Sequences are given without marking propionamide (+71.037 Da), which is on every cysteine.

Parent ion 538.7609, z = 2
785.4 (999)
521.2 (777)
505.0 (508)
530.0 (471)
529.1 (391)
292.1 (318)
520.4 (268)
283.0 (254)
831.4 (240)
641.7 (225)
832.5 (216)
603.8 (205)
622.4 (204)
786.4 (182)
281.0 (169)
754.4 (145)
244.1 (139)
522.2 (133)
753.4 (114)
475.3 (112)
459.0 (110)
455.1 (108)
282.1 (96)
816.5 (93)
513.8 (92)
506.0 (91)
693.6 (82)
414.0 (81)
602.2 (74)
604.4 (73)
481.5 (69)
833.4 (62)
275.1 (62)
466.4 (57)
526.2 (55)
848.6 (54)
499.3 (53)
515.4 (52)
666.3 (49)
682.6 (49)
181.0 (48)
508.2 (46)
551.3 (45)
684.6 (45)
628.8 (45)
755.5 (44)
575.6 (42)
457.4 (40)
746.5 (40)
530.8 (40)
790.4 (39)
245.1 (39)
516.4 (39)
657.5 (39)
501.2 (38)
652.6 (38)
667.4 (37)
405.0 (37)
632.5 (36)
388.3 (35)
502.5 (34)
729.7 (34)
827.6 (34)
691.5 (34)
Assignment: YQYFTQAR 0.99
Modifications: none | Molecular formula: C50H69N13O14 | Calculated mass: 1075.5087 Da | Mass error: -1.3 ppm | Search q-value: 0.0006 | Observed mass: 1075.507 Da | Stretches of unproven order: Y1-Q2, T5-Q6, A7-R8
Interpreted peaks: 475.3 (y4), 622.4 (y5 +F), 785.4 (y6 +Y), 292.1 (b2 +YQ), 455.1 (b3 +Y), 602.2 (b4 +F), 831.4 (b6 +TQ), 275.1 (b2-17), 530.0 (parent-18^2), 786.4 (y6 iso1)

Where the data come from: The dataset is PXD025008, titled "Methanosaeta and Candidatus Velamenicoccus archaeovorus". Experimental condition: run type: fraction series; organism: Methanosaeta and Candidatus Velamenicoccus archaeovorus (enrichment culture); material: cells; medium: methanogenic medium with limonene as carbon source; extract: 10 000 S pellet (10kS cells); fraction: gel slice 04. Digestion: trypsin. The instrument in this experiment was LTQ Orbitrap Velos; ions were fragmented by CID. Expect fragment mass errors of up to 0.5 m/z.